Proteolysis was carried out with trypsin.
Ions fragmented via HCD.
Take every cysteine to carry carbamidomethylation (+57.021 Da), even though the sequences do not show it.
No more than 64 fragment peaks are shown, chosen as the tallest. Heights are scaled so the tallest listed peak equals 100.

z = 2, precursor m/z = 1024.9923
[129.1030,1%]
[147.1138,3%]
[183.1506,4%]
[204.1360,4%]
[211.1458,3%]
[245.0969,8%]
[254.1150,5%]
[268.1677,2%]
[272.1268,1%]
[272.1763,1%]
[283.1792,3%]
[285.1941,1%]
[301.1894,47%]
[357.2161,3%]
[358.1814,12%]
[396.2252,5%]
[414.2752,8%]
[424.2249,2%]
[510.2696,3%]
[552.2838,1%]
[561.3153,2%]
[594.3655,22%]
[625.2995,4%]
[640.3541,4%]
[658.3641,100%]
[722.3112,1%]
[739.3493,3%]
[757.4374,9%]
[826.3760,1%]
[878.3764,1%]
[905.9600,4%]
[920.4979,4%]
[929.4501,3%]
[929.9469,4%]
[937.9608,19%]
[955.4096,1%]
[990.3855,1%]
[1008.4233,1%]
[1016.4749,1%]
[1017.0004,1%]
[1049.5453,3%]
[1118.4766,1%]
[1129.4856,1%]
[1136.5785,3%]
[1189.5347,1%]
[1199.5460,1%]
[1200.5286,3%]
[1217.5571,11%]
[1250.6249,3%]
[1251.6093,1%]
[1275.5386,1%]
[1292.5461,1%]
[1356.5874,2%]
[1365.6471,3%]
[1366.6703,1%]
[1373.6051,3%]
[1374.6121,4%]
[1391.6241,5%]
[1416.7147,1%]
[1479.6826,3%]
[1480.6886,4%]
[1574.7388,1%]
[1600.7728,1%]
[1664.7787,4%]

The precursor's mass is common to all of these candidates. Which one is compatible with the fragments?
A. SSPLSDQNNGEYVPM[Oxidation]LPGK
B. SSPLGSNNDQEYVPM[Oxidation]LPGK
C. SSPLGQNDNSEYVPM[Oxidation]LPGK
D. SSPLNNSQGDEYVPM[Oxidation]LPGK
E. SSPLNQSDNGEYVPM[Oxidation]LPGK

Final answer: C, SSPLGQNDNSEYVPM[Oxidation]LPGK. Ion matches (b and y): 15 for A, 15 for B, 19 for C, 15 for D and 15 for E.

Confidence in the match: 0.99
Labelled peaks:
* 147.1138 = y1
* 204.1360 = y2
* 301.1894 = y3
* 414.2752 = y4
* 561.3153 = y5
* 658.3641 = y6
* 757.4374 = y7
* 920.4979 = y8
* 1049.5453 = y9
* 1136.5785 = y10
* 1250.6249 = y11
* 1365.6471 = y12
* 1479.6826 = y13
* 1664.7787 = y15
* 937.9608 = y17²⁺
* 272.1268 = b3
* 1129.4856 = b11
* 1292.5461 = b12
* 1391.6241 = b13
* 129.1030 = y1-H2O
* 283.1792 = y3-H2O
* 594.3655 = y6-CH4SO
* 1600.7728 = y15-CH4SO
* 905.9600 = y17-CH4SO²⁺
* 929.4501 = y17-NH3²⁺
* 254.1150 = b3-H2O
* 424.2249 = b5-H2O
* 552.2838 = b6-H2O
* 1275.5386 = b12-NH3
* 1373.6051 = b13-H2O
* 1374.6121 = b13-NH3
* 1016.4749 = precursor-NH3²⁺
* 183.1506 = PL-CO internal
* 211.1458 = PL internal
* 245.0969 = PM[Oxidation] internal
* 268.1677 = PLG internal
* 358.1814 = PM[Oxidation]L internal
* 396.2252 = PLGQ internal
* 510.2696 = PLGQN internal
* 625.2995 = PLGQND internal
* 929.9469 = y17-NH3²⁺ isotope
* 1480.6886 = y13 isotope